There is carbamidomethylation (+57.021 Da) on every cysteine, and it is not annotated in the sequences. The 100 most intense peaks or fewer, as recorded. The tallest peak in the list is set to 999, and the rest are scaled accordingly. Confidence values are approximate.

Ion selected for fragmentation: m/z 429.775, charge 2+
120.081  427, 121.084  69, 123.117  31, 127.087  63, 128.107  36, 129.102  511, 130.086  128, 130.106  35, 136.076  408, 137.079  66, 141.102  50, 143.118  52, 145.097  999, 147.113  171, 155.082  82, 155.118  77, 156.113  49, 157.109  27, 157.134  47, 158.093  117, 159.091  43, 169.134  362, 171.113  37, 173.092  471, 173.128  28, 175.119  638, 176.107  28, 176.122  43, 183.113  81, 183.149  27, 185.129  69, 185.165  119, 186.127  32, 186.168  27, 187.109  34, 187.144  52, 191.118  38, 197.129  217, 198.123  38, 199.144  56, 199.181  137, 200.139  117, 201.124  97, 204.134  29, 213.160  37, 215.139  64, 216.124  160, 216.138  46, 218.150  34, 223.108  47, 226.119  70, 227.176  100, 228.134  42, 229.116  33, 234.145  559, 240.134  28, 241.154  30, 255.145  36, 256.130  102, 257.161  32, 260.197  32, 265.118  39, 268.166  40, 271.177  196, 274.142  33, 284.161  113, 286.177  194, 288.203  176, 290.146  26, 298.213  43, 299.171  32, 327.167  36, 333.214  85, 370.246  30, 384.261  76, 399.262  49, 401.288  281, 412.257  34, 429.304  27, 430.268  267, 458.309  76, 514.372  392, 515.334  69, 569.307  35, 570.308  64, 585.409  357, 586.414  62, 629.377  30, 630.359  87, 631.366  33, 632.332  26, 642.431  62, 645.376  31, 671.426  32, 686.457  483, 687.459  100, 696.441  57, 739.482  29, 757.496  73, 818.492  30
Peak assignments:
m/z 145.10: a2
m/z 155.08: b2-H2O
m/z 157.11: y1-H2O
m/z 157.13: int. AL-CO
m/z 158.09: y1-NH3
m/z 173.09: b2
m/z 175.12: y1
m/z 176.12: y1 M+1
m/z 185.13: int. AL
m/z 199.18: int. LI-CO
m/z 227.18: int. LI
m/z 256.13: b3-H2O
m/z 268.17: int. TAL-H2O
m/z 271.18: y2-NH3
m/z 274.14: b3
m/z 286.18: int. TAL
m/z 288.20: y2
m/z 298.21: int. ALI
m/z 327.17: b4-H2O
m/z 370.25: y7-H2O++
m/z 384.26: y3-NH3
m/z 399.26: int. TALI
m/z 401.29: y3
m/z 514.37: y4
m/z 585.41: y5
m/z 586.41: y5 M+1
m/z 686.46: y6
m/z 687.46: y6 M+1
m/z 739.48: y7-H2O
m/z 757.50: y7
Best match: TATALILR [almost certain, 99%]
Mods: none
Elemental formula: C38H71N11O11
Share of listed intensity explained: 47%
Residues whose order the peaks leave open: none

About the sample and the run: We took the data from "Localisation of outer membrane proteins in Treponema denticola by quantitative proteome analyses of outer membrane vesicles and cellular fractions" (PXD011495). Sample source (organism): Treponema denticola ATCC 35405. Sample conditions: strain: ATCC 35405. Digestion was done with trypsin. For these measurements the instrument was Q Exactive and fragmentation was done by HCD.